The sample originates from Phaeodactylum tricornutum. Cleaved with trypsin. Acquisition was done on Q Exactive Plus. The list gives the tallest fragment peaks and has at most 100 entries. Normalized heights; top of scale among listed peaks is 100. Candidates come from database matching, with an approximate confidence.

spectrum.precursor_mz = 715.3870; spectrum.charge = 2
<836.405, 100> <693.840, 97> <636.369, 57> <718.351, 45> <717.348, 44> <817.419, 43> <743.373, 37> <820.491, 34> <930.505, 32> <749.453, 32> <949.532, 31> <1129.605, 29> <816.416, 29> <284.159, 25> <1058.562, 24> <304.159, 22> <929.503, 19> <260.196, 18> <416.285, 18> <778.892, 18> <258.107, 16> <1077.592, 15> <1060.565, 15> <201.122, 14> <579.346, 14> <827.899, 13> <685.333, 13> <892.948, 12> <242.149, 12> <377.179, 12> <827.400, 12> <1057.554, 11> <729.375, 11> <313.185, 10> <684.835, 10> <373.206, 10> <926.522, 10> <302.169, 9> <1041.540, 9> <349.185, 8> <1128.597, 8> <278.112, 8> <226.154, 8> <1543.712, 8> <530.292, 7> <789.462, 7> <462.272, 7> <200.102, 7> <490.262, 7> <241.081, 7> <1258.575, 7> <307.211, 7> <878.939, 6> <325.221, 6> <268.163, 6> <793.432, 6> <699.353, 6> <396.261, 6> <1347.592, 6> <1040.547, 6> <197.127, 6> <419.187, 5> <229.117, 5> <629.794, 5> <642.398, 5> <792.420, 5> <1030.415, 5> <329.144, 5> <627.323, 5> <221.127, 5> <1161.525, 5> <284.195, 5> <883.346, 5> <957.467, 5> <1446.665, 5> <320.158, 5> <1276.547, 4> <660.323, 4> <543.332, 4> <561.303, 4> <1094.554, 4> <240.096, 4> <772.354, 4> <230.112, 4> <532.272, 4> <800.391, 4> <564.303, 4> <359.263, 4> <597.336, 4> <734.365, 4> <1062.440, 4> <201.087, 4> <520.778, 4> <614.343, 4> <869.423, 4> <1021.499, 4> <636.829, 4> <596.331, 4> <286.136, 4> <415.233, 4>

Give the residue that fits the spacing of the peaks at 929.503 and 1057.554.
For a gap of 128.051, the match is glutamine (Q), with residue mass 128.059.

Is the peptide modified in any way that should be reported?
No, none to report.

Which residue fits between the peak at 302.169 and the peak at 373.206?
A difference of 71.037 is observed; it matches alanine (A), residue mass 71.037.

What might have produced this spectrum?
STIAQLVGQLDER - 99%

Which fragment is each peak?
717.348	y6
816.416	y7
284.159	b3-18
304.159	y2
929.503	y8
1057.554	y9
373.206	b4
302.169	b3
1128.597	y10
419.187	y3
660.323	y5
532.272	y4
614.343	b6
596.331	b6-18

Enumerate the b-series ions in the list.
b3, b4 and b6.